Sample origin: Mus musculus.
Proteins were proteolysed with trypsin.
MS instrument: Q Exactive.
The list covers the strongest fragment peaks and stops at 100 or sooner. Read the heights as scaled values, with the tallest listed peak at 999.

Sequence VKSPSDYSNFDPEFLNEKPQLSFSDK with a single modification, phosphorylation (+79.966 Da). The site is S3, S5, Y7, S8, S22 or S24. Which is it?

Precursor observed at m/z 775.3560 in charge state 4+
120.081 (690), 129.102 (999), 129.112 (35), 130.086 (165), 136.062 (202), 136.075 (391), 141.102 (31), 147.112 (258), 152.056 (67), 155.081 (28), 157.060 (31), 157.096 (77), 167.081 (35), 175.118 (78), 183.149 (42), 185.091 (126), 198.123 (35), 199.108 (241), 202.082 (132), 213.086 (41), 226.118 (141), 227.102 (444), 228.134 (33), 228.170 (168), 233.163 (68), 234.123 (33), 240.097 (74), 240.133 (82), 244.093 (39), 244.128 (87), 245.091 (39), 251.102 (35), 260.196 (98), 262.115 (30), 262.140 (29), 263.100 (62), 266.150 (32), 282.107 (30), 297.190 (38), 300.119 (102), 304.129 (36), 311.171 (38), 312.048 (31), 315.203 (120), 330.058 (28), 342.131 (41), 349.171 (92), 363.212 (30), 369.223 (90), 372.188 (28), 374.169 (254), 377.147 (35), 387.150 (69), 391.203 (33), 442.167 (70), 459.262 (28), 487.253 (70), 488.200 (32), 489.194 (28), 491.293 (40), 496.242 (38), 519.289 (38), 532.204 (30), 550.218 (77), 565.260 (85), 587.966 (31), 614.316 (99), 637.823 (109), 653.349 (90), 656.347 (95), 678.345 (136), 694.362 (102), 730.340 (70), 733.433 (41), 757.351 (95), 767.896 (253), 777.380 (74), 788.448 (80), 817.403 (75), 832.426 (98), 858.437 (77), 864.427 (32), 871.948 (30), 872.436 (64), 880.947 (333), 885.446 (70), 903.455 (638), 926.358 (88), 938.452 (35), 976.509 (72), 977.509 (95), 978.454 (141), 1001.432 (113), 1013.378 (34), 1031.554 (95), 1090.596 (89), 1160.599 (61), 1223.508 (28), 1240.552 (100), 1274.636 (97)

Answer: S22 (VKSPSDYSNFDPEFLNEKPQLS(ph)FSDK). With the modification on S22 there is a fit to y3 at 349.171 and y4 at 496.242; with it on S24 there is not. S22 fits b9 at 978.454, y8 at 1001.432 and b11 at 1240.552; the alternative, S8, fails to. Placement on S22 fits b9 at 978.454, y8 at 1001.432 and b11 at 1240.552; placement on Y7 does not.

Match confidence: almost certain
Assigned peaks:
147.11,y1
262.14,y2
349.17,y3
496.24,y4
1001.43,y8
228.17,b2
315.20,b3
614.32,b6
777.38,b7
978.45,b9
1240.55,b11
129.10,y1-H2O
130.09,y1-NH3
244.13,y2-H2O
678.35,y6-H3PO4
903.46,y8-H3PO4
1031.55,y9-H3PO4
1160.60,y10-H3PO4
1274.64,y11-H3PO4
637.82,y11-H3PO4++
694.36,y12-H3PO4++
767.90,y13-H3PO4++
832.43,y14-H3PO4++
880.95,y15-H3PO4++
938.45,y16-H3PO4++
297.19,b3-H2O
1223.51,b11-NH3
157.10,int SP-CO
167.08,int SP-H2O
185.09,int SP
198.12,int PQ-CO
199.11,int PE-CO
202.08,int SN
213.09,int DP
226.12,int PQ
227.10,int PE
228.13,int LN
244.09,int NE
251.10,int YS
282.11,int PSD-H2O
300.12,int PSD
342.13,int DPE
372.19,int NEK
374.17,int PEF
377.15,int NFD
387.15,int SPSD
487.25,int PEFL
550.22,int PSDYS
730.34,int PEFLNE
120.08,Imm-F
136.08,Imm-Y